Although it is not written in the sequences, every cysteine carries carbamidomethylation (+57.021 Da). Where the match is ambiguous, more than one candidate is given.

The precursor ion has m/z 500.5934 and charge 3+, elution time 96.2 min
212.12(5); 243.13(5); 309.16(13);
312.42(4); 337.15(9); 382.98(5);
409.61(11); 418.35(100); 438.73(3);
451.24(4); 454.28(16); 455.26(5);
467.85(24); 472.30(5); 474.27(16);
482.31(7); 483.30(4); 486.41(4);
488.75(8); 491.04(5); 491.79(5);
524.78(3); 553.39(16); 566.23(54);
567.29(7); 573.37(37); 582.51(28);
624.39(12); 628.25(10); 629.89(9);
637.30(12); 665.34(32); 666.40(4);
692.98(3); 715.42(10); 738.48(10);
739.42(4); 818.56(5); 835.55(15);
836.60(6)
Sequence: [Delta:H(2)C(2)]-YFNDVPNAVAHVK
P(correct): 90%
Share of listed intensity explained: 82%
Residues whose order the peaks leave open: Y1-F2, A10-H11, V12-K13
Peak identities:
mz,ion
309.16,a2
337.15,b2
418.35,y8++
438.73,b7++
451.24,b3
454.28,y4
455.26,y4 isotope
467.85,y9++
474.27,b8++
553.39,y5
566.23,b4
567.29,b4 isotope
573.37,y11-H2O++
582.51,y11++
624.39,y6
628.25,b11++
637.30,a5
665.34,b5
666.40,b5 isotope
738.48,y7
739.42,y7 isotope
835.55,y8
836.60,y8 isotope

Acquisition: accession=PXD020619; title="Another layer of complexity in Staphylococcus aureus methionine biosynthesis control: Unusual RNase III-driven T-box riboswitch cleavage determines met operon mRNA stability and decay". Origin (species): Staphylococcus aureus subsp. aureus str. Newman. Enzyme: trypsin. Fragmentation was done with CID. Fragment tolerance: 0.5 m/z.